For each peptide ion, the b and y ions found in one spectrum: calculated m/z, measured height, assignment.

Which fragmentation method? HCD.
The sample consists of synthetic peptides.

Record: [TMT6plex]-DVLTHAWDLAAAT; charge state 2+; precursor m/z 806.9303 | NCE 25
345.197 = 1 <b1>
433.750 = 13 <b6²⁺>
446.261 = 1 <y5>
526.790 = 10 <b7²⁺>
557.350 = 2 <b3>
584.303 = 68 <b8²⁺>
585.301 = 9 <y11²⁺>
640.845 = 61 <b9²⁺>
658.397 = 4 <b4>
676.364 = 100 <b10²⁺>
711.883 = 97 <b11²⁺>
747.401 = 46 <b12²⁺>
795.456 = 5 <b5>
866.493 = 5 <b6>
1052.573 = 1 <b7>
1167.600 = 1 <b8>

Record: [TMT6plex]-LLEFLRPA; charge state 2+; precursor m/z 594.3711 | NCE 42
187.108 = 77 <y2>
343.209 = 10 <y3>
343.254 = 63 <b1>
456.338 = 28 <b2>
501.321 = 33 <b6²⁺>
549.847 = 2 <b7²⁺>
585.381 = 100 <b3>
603.361 = 30 <y5>
732.449 = 64 <b4>

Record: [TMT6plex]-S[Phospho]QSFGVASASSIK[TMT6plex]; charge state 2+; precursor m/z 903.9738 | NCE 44
376.276 = 100 <y1>
397.169 = 8 <b1>
489.360 = 13 <y2>
576.392 = 10 <y3>
663.424 = 13 <y4>
734.461 = 9 <y5>
821.493 = 8 <y6>
892.530 = 7 <y7>

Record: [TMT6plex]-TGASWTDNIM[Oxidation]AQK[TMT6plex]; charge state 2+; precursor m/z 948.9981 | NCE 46
331.218 = 61 <b1>
376.276 = 80 <y1>
388.239 = 86 <b2>
459.276 = 100 <b3>
504.334 = 30 <y2>
546.308 = 93 <b4>
575.371 = 34 <y3>
732.388 = 22 <b5>
833.435 = 10 <b6>
948.462 = 52 <b7>
1062.505 = 29 <b8>
1175.589 = 4 <b9>

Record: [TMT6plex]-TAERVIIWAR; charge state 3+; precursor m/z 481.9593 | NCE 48
175.119 = 100 <y1>
246.156 = 14 <y2>
331.218 = 33 <b1>
344.203 = 43 <b4²⁺>
393.737 = 17 <b5²⁺>
402.255 = 39 <b2>
432.235 = 28 <y3>
450.279 = 22 <b6²⁺>
506.821 = 6 <b7²⁺>
531.298 = 30 <b3>
545.319 = 28 <y4>
557.330 = 3 <y9²⁺>
658.404 = 24 <y5>
757.472 = 14 <y6>